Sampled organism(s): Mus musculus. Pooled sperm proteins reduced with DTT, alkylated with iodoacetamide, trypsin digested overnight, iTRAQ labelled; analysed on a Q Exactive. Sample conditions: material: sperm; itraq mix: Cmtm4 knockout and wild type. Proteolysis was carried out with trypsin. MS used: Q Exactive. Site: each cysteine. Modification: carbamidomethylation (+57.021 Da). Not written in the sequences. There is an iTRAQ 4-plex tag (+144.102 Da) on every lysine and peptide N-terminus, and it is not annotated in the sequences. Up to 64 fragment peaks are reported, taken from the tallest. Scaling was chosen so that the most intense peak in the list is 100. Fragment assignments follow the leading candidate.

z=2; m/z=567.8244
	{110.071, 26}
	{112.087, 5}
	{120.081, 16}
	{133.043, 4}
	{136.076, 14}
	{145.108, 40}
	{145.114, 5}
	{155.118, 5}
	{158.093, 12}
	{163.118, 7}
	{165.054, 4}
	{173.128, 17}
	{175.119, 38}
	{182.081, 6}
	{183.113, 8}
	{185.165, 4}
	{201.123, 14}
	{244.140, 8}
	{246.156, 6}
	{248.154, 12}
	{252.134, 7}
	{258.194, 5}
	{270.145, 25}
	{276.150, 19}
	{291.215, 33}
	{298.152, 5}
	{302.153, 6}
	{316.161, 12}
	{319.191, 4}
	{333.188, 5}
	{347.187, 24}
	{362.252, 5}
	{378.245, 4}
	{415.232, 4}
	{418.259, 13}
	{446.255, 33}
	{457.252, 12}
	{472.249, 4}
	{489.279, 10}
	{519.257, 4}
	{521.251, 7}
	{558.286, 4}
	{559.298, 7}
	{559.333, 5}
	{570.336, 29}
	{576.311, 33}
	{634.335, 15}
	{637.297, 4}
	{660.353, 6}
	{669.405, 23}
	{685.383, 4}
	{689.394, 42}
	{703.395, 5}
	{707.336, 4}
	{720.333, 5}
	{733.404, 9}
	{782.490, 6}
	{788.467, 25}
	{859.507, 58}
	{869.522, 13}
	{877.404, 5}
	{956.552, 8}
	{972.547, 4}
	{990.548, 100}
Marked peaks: y1 +R = 175.119, y3 +GT = 333.188, y5 +GV = 489.279, y6 +S = 576.311, y7 +I = 689.394, y8 +V = 788.467, y9 +A = 859.507, b1 +M = 276.150, b2 +A = 347.187, b3 +V = 446.255, b6 +ISG = 703.395, y1-NH3 = 158.093, y3-NH3 = 316.161, y4-NH3 = 415.232, y5-NH3 = 472.249, b6-H2O = 685.383, a1 = 248.154, a2 = 319.191, a3 = 418.259, IS-CO internal = 173.128, IS-H2O internal = 183.113, IS internal = 201.123, Imm-R-NH3 = 112.087, intact tag = 145.108
Suggested sequence: MAVISGVGTR [almost certain, 99%]
Modified residues: only the fixed ones | Formula: C45[13C]3H87N14[15N]O14S | Precursor mass error: -0.5 ppm | Matched intensity: 49% | Bond coverage: 8 of 9 | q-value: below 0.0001 | Protein match: Elongator complex protein 3 (Elp3, Q9CZX0) | Organism: Mus musculus | Precursor neutral mass: 1133.634 Da